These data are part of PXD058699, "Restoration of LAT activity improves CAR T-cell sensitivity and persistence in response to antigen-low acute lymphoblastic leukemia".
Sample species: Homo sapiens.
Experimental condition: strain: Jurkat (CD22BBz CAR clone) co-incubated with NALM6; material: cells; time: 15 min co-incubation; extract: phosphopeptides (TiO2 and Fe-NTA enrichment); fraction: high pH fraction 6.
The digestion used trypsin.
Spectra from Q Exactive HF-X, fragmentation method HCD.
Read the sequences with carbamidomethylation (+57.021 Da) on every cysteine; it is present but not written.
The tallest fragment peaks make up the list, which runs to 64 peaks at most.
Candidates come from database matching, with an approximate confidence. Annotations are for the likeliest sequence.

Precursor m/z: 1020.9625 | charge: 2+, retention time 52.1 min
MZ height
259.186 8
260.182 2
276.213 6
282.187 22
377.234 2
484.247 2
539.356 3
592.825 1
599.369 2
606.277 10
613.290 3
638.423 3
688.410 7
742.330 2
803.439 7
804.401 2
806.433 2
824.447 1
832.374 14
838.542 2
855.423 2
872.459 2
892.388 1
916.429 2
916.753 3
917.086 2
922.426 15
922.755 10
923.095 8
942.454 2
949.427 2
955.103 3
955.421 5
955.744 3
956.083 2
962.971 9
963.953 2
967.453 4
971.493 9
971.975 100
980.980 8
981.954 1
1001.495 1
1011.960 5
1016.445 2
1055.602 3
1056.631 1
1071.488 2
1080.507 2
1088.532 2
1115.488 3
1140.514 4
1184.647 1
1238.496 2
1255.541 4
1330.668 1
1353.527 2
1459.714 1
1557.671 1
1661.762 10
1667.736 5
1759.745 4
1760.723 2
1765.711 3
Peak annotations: 282.187 (y2 +TR[+6.0201]); 484.247 (y4 +SD); 613.290 (y5 +E); 742.330 (y6 +E); 855.423 (y7 +I); 942.454 (y8 +S); 1071.488 (y9 +E); 1238.496 (y10 +S[+79.9663]); 1353.527 (y11 +D); 1765.711 (y15); 276.213 (b2 +LR[+6.0201]); 688.410 (b6); 803.439 (b7 +D); 1557.671 (b13); 1759.745 (b15 +SD); 1140.514 (y10-H3PO4); 1255.541 (y11-H3PO4); 1667.736 (y15-H3PO4); 955.421 (y16-H2O(2+)); 259.186 (b2-NH3); 872.459 (b8-H3PO4); 1001.495 (b9-H3PO4); 1088.532 (b10-H3PO4); 1330.668 (b12-H3PO4); 1459.714 (b13-H3PO4); 1661.762 (b15-H3PO4); 971.975 (precursor-H3PO4(2+)); 1011.960 (precursor-H2O(2+)); 260.182 (internal-R[+6.0201]P)
Candidate: LR[+6.0201]PISDDS[+79.9663]ESIEESDTR[+6.0201], 0.99
Chemical formula: C66[13C]12H130N23O38P
Calculated monoisotopic mass: 2039.9087 Da
Precursor mass error: +0.8 ppm
Matched intensity: 61%
Backbone bonds with an ion: 10 of 16
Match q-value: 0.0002
Protein's organism: Homo sapiens
Measured neutral mass: 2039.910 Da